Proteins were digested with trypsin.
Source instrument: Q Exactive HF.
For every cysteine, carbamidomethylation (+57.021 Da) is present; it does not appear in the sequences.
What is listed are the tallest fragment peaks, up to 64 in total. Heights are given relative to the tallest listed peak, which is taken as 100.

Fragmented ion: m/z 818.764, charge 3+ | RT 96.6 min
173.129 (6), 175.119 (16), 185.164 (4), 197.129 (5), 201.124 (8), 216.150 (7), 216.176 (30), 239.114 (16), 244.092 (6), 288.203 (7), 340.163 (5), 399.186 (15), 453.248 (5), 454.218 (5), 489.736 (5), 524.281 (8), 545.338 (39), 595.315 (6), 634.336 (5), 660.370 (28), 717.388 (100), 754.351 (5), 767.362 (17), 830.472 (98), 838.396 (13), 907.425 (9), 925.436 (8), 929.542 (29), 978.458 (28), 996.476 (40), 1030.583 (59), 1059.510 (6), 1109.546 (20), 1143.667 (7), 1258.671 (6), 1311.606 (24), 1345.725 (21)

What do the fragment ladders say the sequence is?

Converting the precursor at m/z 818.764 (3+) to neutral mass gives 2453.270 Da.

With water plus a proton (19.018) as the starting point, the y ladder from the C-terminus reads:
y1 175.119: +156.101 = R
y2 288.203: +113.084 = L/I
y ion 545.338: +257.135 = maybe A + W, or E + K, or R + T; order not shown
y ion 660.370: +115.032 = D
y ion 717.388: +57.018 = G
y ion 830.472: +113.084 = L/I
y ion 929.542: +99.070 = V
y ion 1030.583: +101.041 = T
y ion 1143.667: +113.084 = L/I
y ion 1345.725: +202.058 = maybe A + M, or D + S; order not shown
Final y -> MH+: 1108.55 = a stretch that the mass alone does not identify

Starting from a proton (1.007), the b series reads from the N-terminus:
b2 239.114: +238.107 = maybe H + T; order not shown
b3 340.163: +101.049 = T
b4 453.248: +113.085 = L/I
b5 524.281: +71.033 = A
b6 595.315: +71.034 = A
b8 767.362: +172.047 = maybe D + G; order not shown
b9 838.396: +71.034 = A
b10 925.436: +87.040 = S
b11 996.476: +71.040 = A
b12 1109.546: +113.070 = L/I
b14 1311.606: +202.060 = maybe A + M, or D + S; order not shown

Putting the steps together: [238.107]TLAA[172.047]ASAL[202.060]LTVLGD[257.135]LR. This is not a full sequence. Any L could be I.

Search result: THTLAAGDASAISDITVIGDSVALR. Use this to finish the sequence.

The gap of 238.107 is TH, calculated 238.107.
The gap of 172.047 is GD, calculated 172.048.
The gap of 202.060 is SD, calculated 202.059.
The gap of 257.135 is SVA, calculated 257.138.
Peptide mass: 2453.276 Da (calculated).

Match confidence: firm
What each peak is:
internal IS-CO 173.13
y1 175.12
internal IS 201.12
b2 239.11
internal AGD 244.09
y2 288.20
b3 340.16
b4 453.25
b10-H2O(2+) 454.22
b11-H2O(2+) 489.74
b5 524.28
y5 545.34
b6 595.32
b7-H2O 634.34
y6 660.37
y7 717.39
b8 767.36
y8 830.47
b9 838.40
b10-H2O 907.43
b10 925.44
y9 929.54
b11-H2O 978.46
b11 996.48
y10 1030.58
b12 1109.55
y11 1143.67
b14 1311.61
y13 1345.73